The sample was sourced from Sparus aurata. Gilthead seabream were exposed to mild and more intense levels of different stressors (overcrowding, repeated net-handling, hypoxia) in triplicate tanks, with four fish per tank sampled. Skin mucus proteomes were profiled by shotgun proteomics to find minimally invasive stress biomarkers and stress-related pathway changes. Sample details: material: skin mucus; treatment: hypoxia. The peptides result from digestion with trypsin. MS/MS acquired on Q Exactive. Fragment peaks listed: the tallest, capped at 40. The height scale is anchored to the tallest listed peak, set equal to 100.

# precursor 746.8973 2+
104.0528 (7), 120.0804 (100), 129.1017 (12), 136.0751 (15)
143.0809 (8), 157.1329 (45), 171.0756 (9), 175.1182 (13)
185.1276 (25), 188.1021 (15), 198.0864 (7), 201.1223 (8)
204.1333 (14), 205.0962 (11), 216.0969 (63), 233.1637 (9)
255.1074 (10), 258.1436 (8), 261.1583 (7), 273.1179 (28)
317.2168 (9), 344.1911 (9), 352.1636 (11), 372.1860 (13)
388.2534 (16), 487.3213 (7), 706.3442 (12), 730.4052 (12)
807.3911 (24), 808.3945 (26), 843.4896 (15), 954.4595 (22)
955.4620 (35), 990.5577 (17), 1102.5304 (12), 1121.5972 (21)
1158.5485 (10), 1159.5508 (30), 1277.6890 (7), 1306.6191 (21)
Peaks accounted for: 204.13 -> y2, 317.22 -> y3, 388.25 -> y4, 487.32 -> y5, 730.41 -> y7, 843.49 -> y8, 990.56 -> y9, 1121.60 -> y10, 1277.69 -> y12, 216.10 -> b2, 273.12 -> b3, 372.19 -> b4, 129.10 -> y1-H2O, 198.09 -> b2-H2O, 255.11 -> b3-H2O, 1158.55 -> b11-H2O, 188.10 -> a2, 344.19 -> a4, 157.13 -> int(AL-CO), 185.13 -> int(AL), 233.16 -> int(FL-CO), 258.14 -> int(TGV), 261.16 -> int(FL), 104.05 -> immonium M, 120.08 -> immonium F
Candidates, best first:
1. NTGVMFLNEVALGK, probability 0.99
Chemical formula: C66H109N17O20S
Monoisotopic mass: 1491.7755 Da
Precursor error: +3.0 ppm
Explained intensity: 65%
Cleavages seen: 10 of 13
From protein: Poly [ADP-ribose] polymerase (PARP3, A0A671UE98)
Precursor neutral mass: 1491.780 Da